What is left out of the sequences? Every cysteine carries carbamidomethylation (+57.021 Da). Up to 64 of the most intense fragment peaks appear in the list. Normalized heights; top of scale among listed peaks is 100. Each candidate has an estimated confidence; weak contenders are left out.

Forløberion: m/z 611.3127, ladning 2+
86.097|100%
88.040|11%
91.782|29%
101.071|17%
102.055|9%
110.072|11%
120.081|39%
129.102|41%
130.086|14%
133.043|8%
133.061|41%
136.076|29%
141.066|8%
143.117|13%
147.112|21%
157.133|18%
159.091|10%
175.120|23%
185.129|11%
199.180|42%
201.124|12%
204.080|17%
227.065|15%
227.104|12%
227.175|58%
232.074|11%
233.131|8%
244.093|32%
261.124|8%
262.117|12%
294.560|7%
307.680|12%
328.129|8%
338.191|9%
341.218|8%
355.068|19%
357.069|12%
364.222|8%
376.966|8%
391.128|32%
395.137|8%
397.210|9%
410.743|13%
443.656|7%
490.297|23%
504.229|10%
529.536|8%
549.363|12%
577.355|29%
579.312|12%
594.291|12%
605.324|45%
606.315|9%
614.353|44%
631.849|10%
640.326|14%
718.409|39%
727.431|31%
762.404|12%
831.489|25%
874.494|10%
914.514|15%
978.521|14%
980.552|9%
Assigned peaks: 175.120 -> y1 +R | 490.297 -> y4 +TLT | 605.324 -> y5 +D | 718.409 -> y6 +L | 831.489 -> y7 +L | 978.521 -> y8 +M[Oxidation] | 244.093 -> b2 +DQ | 391.128 -> b3 +M[Oxidation] | 227.065 -> b2-NH3 | 88.040 -> a1 | 579.312 -> parent-CH4SO(2+) | 86.097 -> imm. L/I | 101.071 -> imm. Q
Interpretation: DQM[Oxidation]LLDTLTR, firm
Elemental formula: C50H88N14O19S; Error: +3.1 ppm; Share of listed intensity explained: 32%; Backbone bonds with an ion: 6 of 9; Protein: Guanylyl cyclase-activating protein 1 (Guca1a, P43081); Residues: 163-172; Organism: Mus musculus; Order not fixed by the main ion series: D1-Q2, T7-T9

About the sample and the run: Source organism: Mus musculus. Sample conditions: material: retina; genotype: wild type; health: healthy; time: postnatal day 38; setting: dark rearing to postnatal day 28, then cyclic light rearing for 9 days; sex: male. Protein cleavage by trypsin. Instrument: Q Exactive (fragmentation by HCD).